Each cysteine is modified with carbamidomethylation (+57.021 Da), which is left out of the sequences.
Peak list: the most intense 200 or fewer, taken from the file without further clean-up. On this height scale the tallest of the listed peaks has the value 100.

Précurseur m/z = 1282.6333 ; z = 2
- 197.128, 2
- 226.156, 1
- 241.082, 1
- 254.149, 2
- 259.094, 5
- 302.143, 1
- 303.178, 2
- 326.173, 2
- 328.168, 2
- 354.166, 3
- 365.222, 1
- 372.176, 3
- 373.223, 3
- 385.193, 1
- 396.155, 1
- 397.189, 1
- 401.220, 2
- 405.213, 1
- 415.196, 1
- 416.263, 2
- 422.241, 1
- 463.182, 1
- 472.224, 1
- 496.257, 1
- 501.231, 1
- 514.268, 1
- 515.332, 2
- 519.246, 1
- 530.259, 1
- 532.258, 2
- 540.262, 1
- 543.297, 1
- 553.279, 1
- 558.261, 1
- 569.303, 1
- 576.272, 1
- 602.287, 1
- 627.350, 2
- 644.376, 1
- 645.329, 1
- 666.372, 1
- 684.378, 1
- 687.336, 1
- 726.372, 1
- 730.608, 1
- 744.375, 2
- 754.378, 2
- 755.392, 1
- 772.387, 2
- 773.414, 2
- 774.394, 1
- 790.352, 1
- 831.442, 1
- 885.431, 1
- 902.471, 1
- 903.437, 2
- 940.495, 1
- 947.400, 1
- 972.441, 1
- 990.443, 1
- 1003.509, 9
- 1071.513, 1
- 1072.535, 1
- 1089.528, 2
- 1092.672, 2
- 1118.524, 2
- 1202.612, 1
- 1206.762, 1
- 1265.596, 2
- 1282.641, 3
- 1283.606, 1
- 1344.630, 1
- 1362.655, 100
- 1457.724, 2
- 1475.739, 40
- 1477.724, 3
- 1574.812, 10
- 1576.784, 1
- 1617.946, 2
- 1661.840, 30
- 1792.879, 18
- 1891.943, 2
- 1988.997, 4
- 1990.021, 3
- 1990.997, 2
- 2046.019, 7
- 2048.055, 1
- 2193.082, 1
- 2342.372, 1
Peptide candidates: {"EEIFGPVMSVLPFDTEEEVLQR": "99%"}
Mods: none
Chemical formula: C115H178N26O38S
Monoisotopic mass: 2563.2516 Da
Precursor error: +0.2 ppm
Intensity explained: 85%
Bonds covered: 19 of 21
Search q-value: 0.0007
Order taken from the database: Q21-R22
Ion assignments: 303.178 (y2), 416.263 (y3), 515.332 (y4), 644.376 (y5), 773.414 (y6), 902.471 (y7), 1003.509 (y8), 1118.524 (y9), 1265.596 (y10), 1362.655 (y11), 1475.739 (y12), 1574.812 (y13), 1661.840 (y14), 1792.879 (y15), 1891.943 (y16), 1988.997 (y17), 2046.019 (y18), 2193.082 (y19), 259.094 (b2), 372.176 (b3), 519.246 (b4), 576.272 (b5), 772.387 (b7), 903.437 (b8), 1089.528 (b10), 1202.612 (b11), 627.350 (y5-NH3), 1344.630 (y11-H2O), 1457.724 (y12-H2O), 241.082 (b2-H2O), 354.166 (b3-H2O), 501.231 (b4-H2O), 558.261 (b5-H2O), 754.378 (b7-H2O), 972.441 (b9-H2O), 1071.513 (b10-H2O), 1282.641 (parent^2), 197.128 (PV internal), 254.149 (GPV internal), 328.168 (PVM internal), 385.193 (GPVM internal), 401.220 (FGPV internal), 514.268 (PVMSV internal)

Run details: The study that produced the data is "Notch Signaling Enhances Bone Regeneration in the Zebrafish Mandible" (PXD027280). The sample material stems from Danio rerio. Digest: trypsin. Acquired on Q Exactive HF. The software merged each recognised isotope cluster into one peak at charge 1.